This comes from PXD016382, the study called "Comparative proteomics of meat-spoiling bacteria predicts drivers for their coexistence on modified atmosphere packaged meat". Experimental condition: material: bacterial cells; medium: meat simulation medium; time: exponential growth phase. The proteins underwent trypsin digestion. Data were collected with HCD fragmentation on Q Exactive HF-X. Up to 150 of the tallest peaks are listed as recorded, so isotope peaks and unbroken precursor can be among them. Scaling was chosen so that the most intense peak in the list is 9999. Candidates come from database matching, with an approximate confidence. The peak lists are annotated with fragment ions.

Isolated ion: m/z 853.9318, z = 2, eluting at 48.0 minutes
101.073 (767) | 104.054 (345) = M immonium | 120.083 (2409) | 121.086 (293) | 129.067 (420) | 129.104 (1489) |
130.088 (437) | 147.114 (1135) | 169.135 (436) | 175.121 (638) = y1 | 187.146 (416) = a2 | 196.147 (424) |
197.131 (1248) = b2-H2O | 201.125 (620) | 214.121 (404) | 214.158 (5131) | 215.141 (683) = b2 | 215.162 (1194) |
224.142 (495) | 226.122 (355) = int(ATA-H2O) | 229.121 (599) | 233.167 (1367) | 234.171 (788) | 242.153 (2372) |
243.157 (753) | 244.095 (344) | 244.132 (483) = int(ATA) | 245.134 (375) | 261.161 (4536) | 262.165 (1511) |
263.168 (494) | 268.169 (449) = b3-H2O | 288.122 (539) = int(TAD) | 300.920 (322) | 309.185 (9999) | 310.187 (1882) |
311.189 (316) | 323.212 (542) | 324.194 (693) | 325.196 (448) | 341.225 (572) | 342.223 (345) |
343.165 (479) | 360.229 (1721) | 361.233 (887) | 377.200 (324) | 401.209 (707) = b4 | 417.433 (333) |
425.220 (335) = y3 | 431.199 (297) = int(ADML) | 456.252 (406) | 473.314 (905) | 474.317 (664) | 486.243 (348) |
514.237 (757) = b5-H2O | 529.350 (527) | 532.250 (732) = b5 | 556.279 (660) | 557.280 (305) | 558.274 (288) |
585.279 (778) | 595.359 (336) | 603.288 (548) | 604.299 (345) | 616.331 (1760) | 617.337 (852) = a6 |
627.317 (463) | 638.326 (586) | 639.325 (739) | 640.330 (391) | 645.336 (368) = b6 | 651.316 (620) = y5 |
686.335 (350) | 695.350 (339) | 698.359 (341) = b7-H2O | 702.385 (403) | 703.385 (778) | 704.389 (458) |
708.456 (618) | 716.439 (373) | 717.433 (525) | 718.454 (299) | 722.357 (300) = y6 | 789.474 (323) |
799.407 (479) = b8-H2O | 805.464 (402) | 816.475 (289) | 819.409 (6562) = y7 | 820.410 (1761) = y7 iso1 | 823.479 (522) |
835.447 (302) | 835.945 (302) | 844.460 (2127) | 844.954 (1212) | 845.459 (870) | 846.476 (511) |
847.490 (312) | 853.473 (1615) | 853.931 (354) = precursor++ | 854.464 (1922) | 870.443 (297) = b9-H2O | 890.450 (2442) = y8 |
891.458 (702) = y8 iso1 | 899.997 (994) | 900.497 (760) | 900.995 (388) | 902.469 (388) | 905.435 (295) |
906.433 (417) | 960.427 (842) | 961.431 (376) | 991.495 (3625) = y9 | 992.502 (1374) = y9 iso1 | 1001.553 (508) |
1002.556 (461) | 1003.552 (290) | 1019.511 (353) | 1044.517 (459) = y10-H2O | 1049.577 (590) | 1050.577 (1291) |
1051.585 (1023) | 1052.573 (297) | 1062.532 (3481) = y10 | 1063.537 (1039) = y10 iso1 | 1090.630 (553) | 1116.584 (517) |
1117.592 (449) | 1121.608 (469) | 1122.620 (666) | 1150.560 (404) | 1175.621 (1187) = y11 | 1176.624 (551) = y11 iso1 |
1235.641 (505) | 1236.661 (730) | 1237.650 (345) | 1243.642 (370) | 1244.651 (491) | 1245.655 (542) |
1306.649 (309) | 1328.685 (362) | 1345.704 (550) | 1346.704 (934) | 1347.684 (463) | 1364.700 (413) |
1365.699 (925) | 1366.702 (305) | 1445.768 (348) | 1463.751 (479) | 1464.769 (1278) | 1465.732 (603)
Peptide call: LTADMLATAPAPESYR
Probability correct: 99%
Lower-ranked matches: none close
Chemical formula: C74H119N19O25S
Precursor error: +8.5 ppm
Intensity explained: 27%
Backbone bonds with an ion: 11 of 15
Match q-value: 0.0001
Measured neutral mass: 1705.849 Da
Order not shown by the fragments: L1-T2, A3-D4, P12-E13, S14-Y15
Likely co-fragmented peptide: QIVENAGFEGSVIVNK (2+), giving y1 147.114, b2 242.153, y2 261.161, b3 341.225, y3 360.229, y4 473.314, y7 716.439, y10 1049.577